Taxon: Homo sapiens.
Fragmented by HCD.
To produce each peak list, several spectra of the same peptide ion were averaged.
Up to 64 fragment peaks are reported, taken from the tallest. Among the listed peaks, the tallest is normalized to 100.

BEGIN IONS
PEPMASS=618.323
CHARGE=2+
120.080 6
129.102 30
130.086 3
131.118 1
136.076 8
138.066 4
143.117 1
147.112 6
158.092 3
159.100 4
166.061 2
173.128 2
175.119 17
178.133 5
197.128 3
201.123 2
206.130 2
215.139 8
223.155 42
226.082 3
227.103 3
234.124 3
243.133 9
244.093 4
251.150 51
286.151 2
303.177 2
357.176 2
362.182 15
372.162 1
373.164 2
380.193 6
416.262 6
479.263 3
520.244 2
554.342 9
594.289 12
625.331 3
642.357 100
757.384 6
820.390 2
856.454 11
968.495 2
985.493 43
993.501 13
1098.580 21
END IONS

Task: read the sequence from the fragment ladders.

Precursor neutral mass is 1234.631 Da (m/z 618.323, charge state 2+).

y series (read from the C-terminus; start 19.018, water plus a proton):
y1 175.119: +156.101 = R
y2 303.177: +128.058 = Q
y3 416.262: +113.085 = L/I
y5 642.357: +226.095 = a gap that could be E + P
y6 757.384: +115.027 = D
y7 856.454: +99.070 = V
y8 985.493: +129.039 = E
y9 1098.580: +113.087 = L/I
Step from the last y ion to MH+: 137.06 = H

From the N-terminus, the b series, with one proton (1.007) as its origin:
b2 251.150: +250.143 = a gap that could be H + L/I
b3 380.193: +129.043 = E
b4 479.263: +99.070 = V
b5 594.289: +115.026 = D
b7 820.390: +226.101 = a gap that could be E + P
MH+ minus water minus the last b ion: 397.24 = a stretch that the mass alone does not identify

The steps fix HLEVD[gap 226.101]LQR, where a mass stands for residues that they leave open. Read L as L or I.

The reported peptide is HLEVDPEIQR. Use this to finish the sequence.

- PE: calculated 226.095, observed 226.101
The whole peptide comes to 1234.631 Da, against 1234.631 measured.

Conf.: 99%
Fragment matches: 158.09 (y1-NH3+); 175.12 (y1+); 215.14 (LE-CO internal); 223.16 (a2+); 227.10 (PE internal); 243.13 (LE internal); 251.15 (b2+); 286.15 (y2-NH3+); 303.18 (y2+); 362.18 (b3-H2O+); 380.19 (b3+); 416.26 (y3+); 479.26 (b4+); 594.29 (b5+); 625.33 (y5-NH3+); 642.36 (y5+); 757.38 (y6+); 820.39 (b7+); 856.45 (y7+); 985.49 (y8+); 1098.58 (y9+)